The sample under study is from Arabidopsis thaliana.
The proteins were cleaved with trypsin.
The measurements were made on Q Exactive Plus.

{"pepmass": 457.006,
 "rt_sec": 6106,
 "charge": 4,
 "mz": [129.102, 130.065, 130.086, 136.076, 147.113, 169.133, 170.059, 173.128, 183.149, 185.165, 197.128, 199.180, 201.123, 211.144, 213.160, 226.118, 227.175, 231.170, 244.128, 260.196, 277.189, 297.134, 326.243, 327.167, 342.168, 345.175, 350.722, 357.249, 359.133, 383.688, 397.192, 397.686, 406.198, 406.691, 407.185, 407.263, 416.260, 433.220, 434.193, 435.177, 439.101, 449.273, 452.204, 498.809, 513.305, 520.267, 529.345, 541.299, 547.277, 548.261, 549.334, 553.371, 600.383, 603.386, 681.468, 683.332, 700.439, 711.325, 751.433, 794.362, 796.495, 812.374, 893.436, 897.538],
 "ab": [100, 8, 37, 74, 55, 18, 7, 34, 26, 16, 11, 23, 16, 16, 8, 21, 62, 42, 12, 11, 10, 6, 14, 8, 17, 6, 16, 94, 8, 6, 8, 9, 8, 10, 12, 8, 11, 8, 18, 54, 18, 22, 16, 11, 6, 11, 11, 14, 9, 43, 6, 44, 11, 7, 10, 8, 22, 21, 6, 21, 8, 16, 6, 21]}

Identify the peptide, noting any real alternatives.
QWHLYTVTDKPVPIK
Estimated confidence: 99%

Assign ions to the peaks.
{"147.113": "y1", "260.196": "y2", "357.249": "y3", "553.371": "y5", "277.189": "y5(2+)", "681.468": "y6", "796.495": "y7", "897.538": "y8", "449.273": "y8(2+)", "498.809": "y9(2+)", "549.334": "y10(2+)", "452.204": "b3", "129.102": "y1-18", "130.086": "y1-17", "297.134": "b2-18", "434.193": "b3-18", "435.177": "b3-17", "547.277": "b4-18", "548.261": "b4-17", "711.325": "b5-17", "812.374": "b6-17", "406.198": "b6-18(2+)", "406.691": "b6-17(2+)", "169.133": "internal-PV-28", "173.128": "internal-TV-28", "183.149": "internal-PI-28", "197.128": "internal-PV", "201.123": "internal-TV", "211.144": "internal-PI", "244.128": "internal-DK", "327.167": "internal-TDK-18", "345.175": "internal-TDK", "407.263": "internal-PVPI", "136.076": "imm Y"}